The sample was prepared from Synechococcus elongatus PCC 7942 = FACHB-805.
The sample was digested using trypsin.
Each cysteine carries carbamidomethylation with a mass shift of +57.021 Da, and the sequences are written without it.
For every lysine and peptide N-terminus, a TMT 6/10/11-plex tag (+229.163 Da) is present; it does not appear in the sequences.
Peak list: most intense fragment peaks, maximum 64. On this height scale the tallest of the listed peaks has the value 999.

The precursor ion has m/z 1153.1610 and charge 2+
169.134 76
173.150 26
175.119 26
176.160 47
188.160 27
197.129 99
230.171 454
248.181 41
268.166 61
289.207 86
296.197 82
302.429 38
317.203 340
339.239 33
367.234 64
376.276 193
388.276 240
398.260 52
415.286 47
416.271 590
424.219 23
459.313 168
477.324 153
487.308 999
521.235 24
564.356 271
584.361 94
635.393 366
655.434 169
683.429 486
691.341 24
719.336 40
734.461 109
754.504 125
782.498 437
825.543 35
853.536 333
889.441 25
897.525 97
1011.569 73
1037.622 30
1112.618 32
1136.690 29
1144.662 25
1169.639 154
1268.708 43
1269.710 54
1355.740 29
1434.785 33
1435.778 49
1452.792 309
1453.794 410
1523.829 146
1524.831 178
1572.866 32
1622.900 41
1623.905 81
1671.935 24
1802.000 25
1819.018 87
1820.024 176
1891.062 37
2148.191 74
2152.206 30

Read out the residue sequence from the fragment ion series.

The precursor at m/z 1153.1610, charge 2+, has a neutral mass of 2304.307 Da.

The y series goes from the C-terminus, and its starting value is water plus a proton (19.018):
y1 376.276: +357.258 = K(+229.16)
y2 477.324: +101.048 = T
y3 564.356: +87.032 = S
y4 635.393: +71.037 = A
y5 734.461: +99.068 = V
y6 897.525: +163.064 = Y
y7 1011.569: +114.044 = N
y8 1112.618: +101.049 = T
y9 1169.639: +57.021 = G
y10 1268.708: +99.069 = V
y11 1355.740: +87.032 = S
y12 1452.792: +97.052 = P
y13 1523.829: +71.037 = A
y14 1622.900: +99.071 = V
y16 1819.018: +196.118 = tentatively P + V, order unknown
From the last y ion to the intact peptide (MH+): 486.30 = tentatively A + W, or R + T, after taking off the terminal +229.16, order unknown

b-ion series, N-terminus onward, starting at 1.007 (a proton):
b1 317.203: +316.196 = S with the terminal +229.16
b2 416.271: +99.068 = V
b3 487.308: +71.037 = A
b4 584.361: +97.053 = P
b5 683.429: +99.068 = V
b6 782.498: +99.069 = V
b7 853.536: +71.038 = A
b9 1037.622: +184.086 = tentatively P + S, order unknown
b10 1136.690: +99.068 = V

The match is SVAPVVAPSVGTNYVASTK (calculated mass 2304.309 Da).

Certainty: secure
Assignments: 376.276 = y1 | 477.324 = y2 | 564.356 = y3 | 635.393 = y4 | 734.461 = y5 | 897.525 = y6 | 1011.569 = y7 | 1112.618 = y8 | 1169.639 = y9 | 1268.708 = y10 | 1355.740 = y11 | 1452.792 = y12 | 1523.829 = y13 | 1622.900 = y14 | 1819.018 = y16 | 317.203 = b1 | 416.271 = b2 | 487.308 = b3 | 584.361 = b4 | 683.429 = b5 | 782.498 = b6 | 853.536 = b7 | 1037.622 = b9 | 1136.690 = b10 | 1434.785 = y12-H2O | 1802.000 = y16-NH3 | 398.260 = b2-H2O | 289.207 = a1 | 388.276 = a2 | 459.313 = a3 | 655.434 = a5 | 754.504 = a6 | 825.543 = a7 | 169.134 = PV-CO internal | 197.129 = PV internal | 268.166 = VAP internal | 296.197 = PVV internal | 367.234 = VAPV internal | 230.171 = cleaved tag | 1269.710 = y10 isotope | 1435.778 = y12-H2O isotope | 1453.794 = y12 isotope | 1524.831 = y13 isotope | 1820.024 = y16 isotope